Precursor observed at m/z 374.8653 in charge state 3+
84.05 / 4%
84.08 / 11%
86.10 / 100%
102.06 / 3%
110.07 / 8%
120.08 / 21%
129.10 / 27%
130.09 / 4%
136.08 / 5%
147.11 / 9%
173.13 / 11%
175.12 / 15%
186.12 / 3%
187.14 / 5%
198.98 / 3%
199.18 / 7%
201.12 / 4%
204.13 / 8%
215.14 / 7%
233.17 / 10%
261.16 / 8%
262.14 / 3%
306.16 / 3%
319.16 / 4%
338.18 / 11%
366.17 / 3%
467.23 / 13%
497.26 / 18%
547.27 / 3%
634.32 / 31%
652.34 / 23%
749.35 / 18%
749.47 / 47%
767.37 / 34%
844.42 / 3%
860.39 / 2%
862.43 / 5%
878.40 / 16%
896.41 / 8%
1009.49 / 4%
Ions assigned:
175.12  y1
338.18  y2
467.23  y3
652.34  y5
767.37  y6
896.41  y7
1009.49  y8
878.40  y7-H2O
199.18  a2
186.12  int GK
84.05  immonium E-H2O
84.08  immonium K-NH3
86.10  immonium L/I
102.06  immonium E
136.08  immonium Y
Call: IIEN(deam)GKEYR
Match probability: 99%
Matched intensity: 50% | Backbone bonds with an ion: 7 of 8 | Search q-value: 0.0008 | Stretches of unproven order: G5-K6

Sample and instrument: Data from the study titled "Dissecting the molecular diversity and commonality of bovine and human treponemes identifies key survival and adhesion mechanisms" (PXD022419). The sample: organism: Treponema phagedenis; material: cell pellet. Proteins were digested with trypsin. MS used: Q Exactive.